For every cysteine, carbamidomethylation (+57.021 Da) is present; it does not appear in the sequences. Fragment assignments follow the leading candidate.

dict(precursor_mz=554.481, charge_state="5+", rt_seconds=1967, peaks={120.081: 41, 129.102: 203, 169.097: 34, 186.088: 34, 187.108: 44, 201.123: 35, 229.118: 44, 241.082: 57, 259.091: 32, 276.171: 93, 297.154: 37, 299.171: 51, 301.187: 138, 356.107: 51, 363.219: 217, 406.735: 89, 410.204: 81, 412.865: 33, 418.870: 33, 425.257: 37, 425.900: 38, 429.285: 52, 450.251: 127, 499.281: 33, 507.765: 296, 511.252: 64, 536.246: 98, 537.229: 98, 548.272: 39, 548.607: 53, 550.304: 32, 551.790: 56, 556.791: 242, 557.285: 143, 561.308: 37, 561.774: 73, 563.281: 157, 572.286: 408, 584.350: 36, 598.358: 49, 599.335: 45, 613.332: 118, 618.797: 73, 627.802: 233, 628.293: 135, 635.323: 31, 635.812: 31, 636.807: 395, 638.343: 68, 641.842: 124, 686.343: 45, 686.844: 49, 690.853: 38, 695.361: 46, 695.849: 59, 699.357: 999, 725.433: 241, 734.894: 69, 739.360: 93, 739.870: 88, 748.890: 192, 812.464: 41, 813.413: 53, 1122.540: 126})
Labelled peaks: 301.187 -> y3+ +PGK; 429.285 -> y4+ +K; 725.433 -> y7+ +PAQ; 363.219 -> y7++; 812.464 -> y8+ +S; 406.735 -> y8++; 450.251 -> y9++ +S; 507.765 -> y10++ +D; 572.286 -> y11++ +E; 636.807 -> y12++ +E; 686.343 -> y13++ +V; 276.171 -> b2+ +KF; 499.281 -> b9++; 556.791 -> b10++ +D; 613.332 -> b11++ +L; 641.842 -> b12++ +G; 699.357 -> b13++ +D; 748.890 -> b14++ +V; 813.413 -> b15++ +E; 129.102 -> y1-H2O+; 187.108 -> y2-NH3+; 563.281 -> y11-H2O++; 627.802 -> y12-H2O++; 628.293 -> y12-NH3++; 548.272 -> b10-NH3++; 169.097 -> PA internal; 201.123 -> IS internal; 229.118 -> DL internal; 241.082 -> EE-H2O internal; 259.091 -> EE internal; 297.154 -> PAQ internal; 120.081 -> imm F; 686.844 -> y13++ iso1
Leading candidate: KFPISSHLSDLGDVEEDSSPAQKPGK
Confidence in the match: very strong, 99%
Mods: none
Elemental formula: C120H190N32O43
Theoretical neutral mass: 2767.3665 Da
Order taken from the database: K1-F2, P3-S9, P20-Q22, P24-K26

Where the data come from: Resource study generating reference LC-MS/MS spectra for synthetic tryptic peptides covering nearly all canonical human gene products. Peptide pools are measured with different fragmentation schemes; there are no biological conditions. The sample: run type: standard. Peptides were fragmented with HCD. No biological sample was used; the peptides were synthesised.